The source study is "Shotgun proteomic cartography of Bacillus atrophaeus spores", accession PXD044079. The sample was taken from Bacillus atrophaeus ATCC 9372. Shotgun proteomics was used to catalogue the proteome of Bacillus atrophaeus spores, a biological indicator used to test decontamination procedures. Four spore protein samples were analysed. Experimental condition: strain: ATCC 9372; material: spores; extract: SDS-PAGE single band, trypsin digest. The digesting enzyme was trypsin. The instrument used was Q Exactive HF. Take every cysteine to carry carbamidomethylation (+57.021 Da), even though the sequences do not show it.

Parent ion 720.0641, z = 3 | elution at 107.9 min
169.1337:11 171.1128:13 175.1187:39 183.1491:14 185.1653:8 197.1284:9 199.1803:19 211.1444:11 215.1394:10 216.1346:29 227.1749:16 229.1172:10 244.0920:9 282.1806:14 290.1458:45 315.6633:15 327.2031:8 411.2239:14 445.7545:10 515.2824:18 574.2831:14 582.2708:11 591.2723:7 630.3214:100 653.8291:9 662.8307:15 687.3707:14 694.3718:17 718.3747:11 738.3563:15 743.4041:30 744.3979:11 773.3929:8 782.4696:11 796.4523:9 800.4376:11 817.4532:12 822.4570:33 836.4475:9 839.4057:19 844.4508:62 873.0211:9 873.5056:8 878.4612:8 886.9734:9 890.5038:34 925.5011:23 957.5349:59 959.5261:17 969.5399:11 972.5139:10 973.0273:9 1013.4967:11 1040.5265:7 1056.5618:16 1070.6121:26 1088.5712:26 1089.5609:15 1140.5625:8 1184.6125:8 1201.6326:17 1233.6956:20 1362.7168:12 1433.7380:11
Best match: SKGLEPLAEYILTLPKDDR 0.99
Modifications: none
Monoisotopic mass: 2157.1681 Da
Mass error: +1.1 ppm
Share of listed intensity explained: 66%
Bonds covered: 13 of 18
Taxon: Bacillus atrophaeus
Measured neutral mass: 2157.170 Da
Residues whose order the peaks leave open: S1-K2, G3-L4, P6-L7, P15-D17
Fragment matches: 171.11 internal-GL, 175.12 y1, 183.15 internal-PL-28, 197.13 internal-LT-18, 199.18 internal-IL-28, 211.14 internal-PL, 215.14 internal-LT, 216.13 b2, 227.17 internal-IL, 282.18 internal-PLA, 290.15 y2, 315.66 y5(2+), 411.22 internal-EPLA, 515.28 b5, 574.28 internal-PLAEY, 630.32 y5, 687.37 internal-PLAEYI, 743.40 y6, 796.45 b8, 822.46 y14(2+), 844.45 y7, 878.46 y15-17(2+), 886.97 y15(2+), 925.50 b9, 957.53 y8, 1070.61 y9, 1088.57 b10, 1184.61 b11-17, 1201.63 b11, 1233.70 y10, 1362.72 y11, 1433.74 y12